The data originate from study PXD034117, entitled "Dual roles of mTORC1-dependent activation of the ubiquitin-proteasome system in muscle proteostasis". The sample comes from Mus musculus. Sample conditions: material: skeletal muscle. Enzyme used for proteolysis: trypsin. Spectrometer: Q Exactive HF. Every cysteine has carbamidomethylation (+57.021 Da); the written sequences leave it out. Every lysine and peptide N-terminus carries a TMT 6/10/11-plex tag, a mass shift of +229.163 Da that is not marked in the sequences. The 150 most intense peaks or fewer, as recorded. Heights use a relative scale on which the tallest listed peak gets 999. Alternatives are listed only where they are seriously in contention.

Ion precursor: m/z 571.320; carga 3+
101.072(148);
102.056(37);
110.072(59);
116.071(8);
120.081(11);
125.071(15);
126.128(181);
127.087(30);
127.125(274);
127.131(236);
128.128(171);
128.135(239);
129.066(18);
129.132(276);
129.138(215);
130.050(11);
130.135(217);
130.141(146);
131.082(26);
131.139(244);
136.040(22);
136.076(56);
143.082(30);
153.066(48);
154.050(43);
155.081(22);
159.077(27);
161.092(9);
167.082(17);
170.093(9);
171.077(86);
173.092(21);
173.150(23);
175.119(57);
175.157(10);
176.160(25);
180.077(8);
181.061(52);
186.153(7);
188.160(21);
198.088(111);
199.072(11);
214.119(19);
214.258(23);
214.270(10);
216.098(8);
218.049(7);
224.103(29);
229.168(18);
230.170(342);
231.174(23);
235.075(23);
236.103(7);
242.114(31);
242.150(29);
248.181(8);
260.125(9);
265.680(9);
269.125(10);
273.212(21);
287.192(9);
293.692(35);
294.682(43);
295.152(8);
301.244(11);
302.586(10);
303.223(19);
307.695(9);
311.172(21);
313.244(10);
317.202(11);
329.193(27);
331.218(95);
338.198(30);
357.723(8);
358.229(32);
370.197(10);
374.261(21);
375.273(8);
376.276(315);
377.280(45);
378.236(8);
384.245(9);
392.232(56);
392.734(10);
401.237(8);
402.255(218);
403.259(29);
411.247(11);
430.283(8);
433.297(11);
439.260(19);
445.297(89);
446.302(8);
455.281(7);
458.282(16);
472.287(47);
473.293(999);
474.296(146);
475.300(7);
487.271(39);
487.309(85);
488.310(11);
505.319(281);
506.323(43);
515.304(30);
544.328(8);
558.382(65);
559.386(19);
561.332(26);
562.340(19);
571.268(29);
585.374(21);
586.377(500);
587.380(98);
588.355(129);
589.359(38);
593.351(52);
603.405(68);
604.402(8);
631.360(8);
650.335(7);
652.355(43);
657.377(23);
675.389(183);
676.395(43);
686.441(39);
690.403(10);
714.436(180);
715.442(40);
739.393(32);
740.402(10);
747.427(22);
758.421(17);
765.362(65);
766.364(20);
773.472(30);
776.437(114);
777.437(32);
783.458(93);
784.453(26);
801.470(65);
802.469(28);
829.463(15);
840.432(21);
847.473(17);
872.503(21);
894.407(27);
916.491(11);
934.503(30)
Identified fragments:
| m/z | ion |
|---|---|
| 376.276 | y1 +K |
| 505.319 | y2 +E |
| 652.355 | y3 +M[Oxidation] |
| 739.393 | y4 +S |
| 370.197 | y4^2 |
| 840.432 | y5 +T |
| 331.218 | b1 +T |
| 402.255 | b2 +A |
| 473.293 | b3 +A |
| 586.377 | b4 +L |
| 714.436 | b5 +Q |
| 801.470 | b6 +S |
| 872.503 | b7 +A |
| 487.309 | y2-18 |
| 588.355 | y3-64 |
| 675.389 | y4-64 |
| 338.198 | y4-64^2 |
| 776.437 | y5-64 |
| 847.473 | y6-64 |
| 934.503 | y7-64 |
| 384.245 | b2-18 |
| 455.281 | b3-18 |
| 783.458 | b6-18 |
| 303.223 | a1 |
| 374.261 | a2 |
| 445.297 | a3 |
| 558.382 | a4 |
| 686.441 | a5 |
| 773.472 | a6 |
| 131.082 | internal SA-28 |
| 143.082 | internal AA |
| 155.081 | internal AT-18 |
| 159.077 | internal SA |
| 173.092 | internal AT |
| 198.088 | internal QS-18 |
| 216.098 | internal QS |
| 235.075 | internal SM[Oxidation] |
| 242.114 | internal SAT-18 |
| 242.150 | internal LQ |
| 260.125 | internal SAT |
| 101.072 | imm Q |
| 102.056 | imm E |
| 230.170 | intact tag |
| 126.128 | reporter ion |
| 127.125 | reporter ion |
| 127.131 | reporter ion |
| 128.128 | reporter ion |
| 128.135 | reporter ion |
| 129.132 | reporter ion |
| 129.138 | reporter ion |
| 130.135 | reporter ion |
| 130.141 | reporter ion |
| 131.139 | reporter ion |
| 231.174 | intact tag 13C |
| 377.280 | y1 13C |
| 403.259 | b2 13C |
| 446.302 | a3 13C |
| 474.296 | b3 13C |
| 475.300 | b3 13C2 |
| 488.310 | y2-18 13C |
| 506.323 | y2 13C |
| 559.386 | a4 13C |
| 587.380 | b4 13C |
| 589.359 | y3-64 13C |
| 676.395 | y4-64 13C |
| 715.442 | b5 13C |
| 740.402 | y4 13C |
| 777.437 | y5-64 13C |
| 802.469 | b6 13C |
Call: TAALQSATSM[Oxidation]EK
P(correct): 90%
Chemical formula: C66[13C]8H128N16[15N]2O25S | Monoisotopic mass: 1710.9228 Da | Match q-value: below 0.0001 | Protein: Dystrophin (Dmd, P11531) | Protein positions: 2062-2073 | Species: Mus musculus